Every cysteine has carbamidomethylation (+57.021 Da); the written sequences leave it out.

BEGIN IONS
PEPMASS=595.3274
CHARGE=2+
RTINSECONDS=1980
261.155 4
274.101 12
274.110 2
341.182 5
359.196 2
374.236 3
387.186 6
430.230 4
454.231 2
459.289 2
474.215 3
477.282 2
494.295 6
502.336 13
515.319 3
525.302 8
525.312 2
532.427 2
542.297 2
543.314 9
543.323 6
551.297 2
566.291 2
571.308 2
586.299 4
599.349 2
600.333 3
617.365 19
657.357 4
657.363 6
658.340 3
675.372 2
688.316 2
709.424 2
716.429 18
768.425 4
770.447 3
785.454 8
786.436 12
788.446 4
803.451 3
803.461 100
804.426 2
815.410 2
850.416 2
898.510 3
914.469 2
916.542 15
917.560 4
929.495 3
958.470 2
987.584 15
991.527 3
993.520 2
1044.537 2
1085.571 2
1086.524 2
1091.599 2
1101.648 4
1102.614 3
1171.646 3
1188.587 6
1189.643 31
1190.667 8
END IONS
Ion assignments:
261.155,y2 +NK
374.236,y3 +L
502.336,y4 +K
617.365,y5 +D
716.429,y6 +V
803.461,y7 +S
916.542,y8 +I
987.584,y9 +A
494.295,y9^2
1102.614,y10 +D
274.101,b3 +SDA
387.186,b4 +I
474.215,b5 +S
688.316,b7 +VD
929.495,b9 +KL
599.349,y5-18
600.333,y5-17
785.454,y7-18
786.436,y7-17
1085.571,y10-17
1189.643,parent
430.230,internal SVDK
Sequence: SDAISVDKLNK
Reliability: 0.99
PTMs: none; Molecular formula: C50H88N14O19; Explained intensity: 68%; Taxon: Chryseobacterium nematophagum; Measured neutral mass: 1188.640 Da; Residues whose order the peaks leave open: N10-K11

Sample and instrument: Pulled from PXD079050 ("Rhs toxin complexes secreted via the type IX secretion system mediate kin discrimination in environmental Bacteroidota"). Derived from Chryseobacterium nematophagum. Sample details: material: culture supernatant (secreted proteins); time: overnight culture; extract: TCA precipitation. Proteins were proteolysed with trypsin. Spectrometer: timsTOF HT.